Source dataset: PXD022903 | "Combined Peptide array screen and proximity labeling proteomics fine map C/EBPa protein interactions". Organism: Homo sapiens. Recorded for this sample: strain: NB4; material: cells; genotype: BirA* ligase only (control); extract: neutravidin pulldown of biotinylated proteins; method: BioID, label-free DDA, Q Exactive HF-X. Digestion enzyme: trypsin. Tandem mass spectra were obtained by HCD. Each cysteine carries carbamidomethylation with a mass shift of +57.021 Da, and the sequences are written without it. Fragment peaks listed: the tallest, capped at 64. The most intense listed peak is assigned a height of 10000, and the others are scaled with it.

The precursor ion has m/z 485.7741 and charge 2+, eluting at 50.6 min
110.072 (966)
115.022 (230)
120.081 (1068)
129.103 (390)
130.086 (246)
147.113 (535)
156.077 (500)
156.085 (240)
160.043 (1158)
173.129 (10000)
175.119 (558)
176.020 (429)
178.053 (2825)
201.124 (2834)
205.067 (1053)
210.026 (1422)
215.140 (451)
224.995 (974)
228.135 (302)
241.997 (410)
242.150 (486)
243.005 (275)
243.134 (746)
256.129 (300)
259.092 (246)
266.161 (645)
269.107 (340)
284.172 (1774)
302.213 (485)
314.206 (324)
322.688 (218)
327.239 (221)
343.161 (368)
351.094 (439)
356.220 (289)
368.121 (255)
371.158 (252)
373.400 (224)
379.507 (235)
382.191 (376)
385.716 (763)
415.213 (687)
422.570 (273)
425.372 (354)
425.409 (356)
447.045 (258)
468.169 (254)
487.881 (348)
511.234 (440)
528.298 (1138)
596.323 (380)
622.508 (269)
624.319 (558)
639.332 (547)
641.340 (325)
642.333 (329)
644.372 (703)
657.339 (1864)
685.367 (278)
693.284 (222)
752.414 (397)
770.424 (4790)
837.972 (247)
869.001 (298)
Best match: SILEIMHK
Posterior probability: 99%
Modifications: none; Elemental formula: C43H75N11O12S; Matched intensity: 60%; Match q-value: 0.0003; Protein: Insulin-like growth factor 2 mRNA-binding protein 3 (IGF2BP3, O00425); Protein positions: 259-266; Organism: Homo sapiens; Neutral mass: 969.534 Da
Annotated peaks: imm H (110.07); y1-H2O (129.10); y1-NH3 (130.09); y1 (147.11); a2 (173.13); b2 (201.12); int(LE-CO) (215.14); int(LE) (243.13); y2-H2O (266.16); int(MH) (269.11); y2 (284.17); b3 (314.21); int(ILE) (356.22); int(IMH) (382.19); y6(2+) (385.72); y3 (415.21); int(EIMH) (511.23); y4 (528.30); y5-H2O (639.33); y5 (657.34); y6-H2O (752.41); y6 (770.42)